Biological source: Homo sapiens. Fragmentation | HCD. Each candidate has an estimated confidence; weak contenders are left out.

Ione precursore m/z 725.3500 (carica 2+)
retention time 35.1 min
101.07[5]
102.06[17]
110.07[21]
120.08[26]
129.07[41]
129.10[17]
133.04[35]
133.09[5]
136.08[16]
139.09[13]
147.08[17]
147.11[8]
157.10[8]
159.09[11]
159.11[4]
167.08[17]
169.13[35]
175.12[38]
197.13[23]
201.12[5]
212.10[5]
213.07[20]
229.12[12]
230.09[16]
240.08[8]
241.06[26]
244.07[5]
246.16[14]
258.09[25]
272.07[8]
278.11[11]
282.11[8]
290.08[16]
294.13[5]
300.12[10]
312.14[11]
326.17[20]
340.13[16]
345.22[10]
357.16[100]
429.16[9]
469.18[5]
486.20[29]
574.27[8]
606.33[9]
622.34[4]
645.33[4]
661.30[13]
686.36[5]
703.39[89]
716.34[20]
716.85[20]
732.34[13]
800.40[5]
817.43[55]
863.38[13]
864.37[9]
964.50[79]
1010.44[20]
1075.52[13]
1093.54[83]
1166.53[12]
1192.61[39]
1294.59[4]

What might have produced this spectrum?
{"C(cam)PVEFNPNFVAR": "99%"}

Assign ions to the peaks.
y(1) at 175.12, y(2) at 246.16, y(3) at 345.22, y(5) at 606.33, y(6) at 703.39, y(7) at 817.43, y(8) at 964.50, y(9) at 1093.54, y(10) at 1192.61, y(11) 2+ at 645.33, b(2) at 258.09, b(3) at 357.16, b(4) at 486.20, y(6)-NH3 at 686.36, y(7)-NH3 at 800.40, y(9)-H2O at 1075.52, b(2)-H2O at 240.08, a(1) at 133.04, a(2) at 230.09, p-H2O 2+ at 716.34, int(PV-CO) at 169.13, int(PV) at 197.13, int(VE-CO) at 201.12, int(NP) at 212.10, int(VE) at 229.12, int(PVE) at 326.17, immonium E at 102.06, immonium F at 120.08, p-H2O 2+ M+1 at 716.85

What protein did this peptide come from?
Multifunctional methyltransferase subunit TRM112-like protein (TRMT112, Q9UI30), residues 33 to 44.

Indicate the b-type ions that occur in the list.
b2, b3 and b4.

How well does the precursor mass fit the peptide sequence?
Calculation gives m/z 725.3508, hence an error of -1.1 ppm.

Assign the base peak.
m/z 357.16 corresponds to b(3), i.e. the first 3 residues (CPV), charge 1+.